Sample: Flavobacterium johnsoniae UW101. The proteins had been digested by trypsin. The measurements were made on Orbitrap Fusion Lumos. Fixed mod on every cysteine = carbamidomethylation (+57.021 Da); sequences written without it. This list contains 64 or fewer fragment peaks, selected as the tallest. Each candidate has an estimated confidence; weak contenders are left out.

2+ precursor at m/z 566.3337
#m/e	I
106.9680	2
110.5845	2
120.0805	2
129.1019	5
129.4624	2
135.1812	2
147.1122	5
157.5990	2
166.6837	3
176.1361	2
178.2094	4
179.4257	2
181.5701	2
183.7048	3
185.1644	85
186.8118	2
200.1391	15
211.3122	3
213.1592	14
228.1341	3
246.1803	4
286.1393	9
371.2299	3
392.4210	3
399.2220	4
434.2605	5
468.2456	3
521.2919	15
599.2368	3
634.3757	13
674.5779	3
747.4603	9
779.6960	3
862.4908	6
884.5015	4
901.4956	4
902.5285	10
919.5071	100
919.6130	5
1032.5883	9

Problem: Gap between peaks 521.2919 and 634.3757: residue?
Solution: They sit 113.0838 apart, and that matches leucine or isoleucine (L/I) (residue mass 113.0841).

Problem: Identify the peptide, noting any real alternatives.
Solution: VIGDLISSTVK (prob. 0.99)

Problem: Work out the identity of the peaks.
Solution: 129.1019 y1-H2O, 147.1122 y1, 185.1644 a2, 213.1592 b2, 246.1803 y2, 286.1393 int. IGD, 399.2220 int. IGDL, 434.2605 y4, 521.2919 y5, 634.3757 y6, 747.4603 y7, 862.4908 y8, 901.4956 y9-H2O, 919.5071 y9, 1032.5883 y10

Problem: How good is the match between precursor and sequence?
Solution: The mass error is -1.6 ppm, as the calculated m/z is 566.3346.

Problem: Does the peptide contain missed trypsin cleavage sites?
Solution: Count: 0.

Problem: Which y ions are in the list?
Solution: y1, y2, y4, y5, y6, y7, y8, y9 and y10.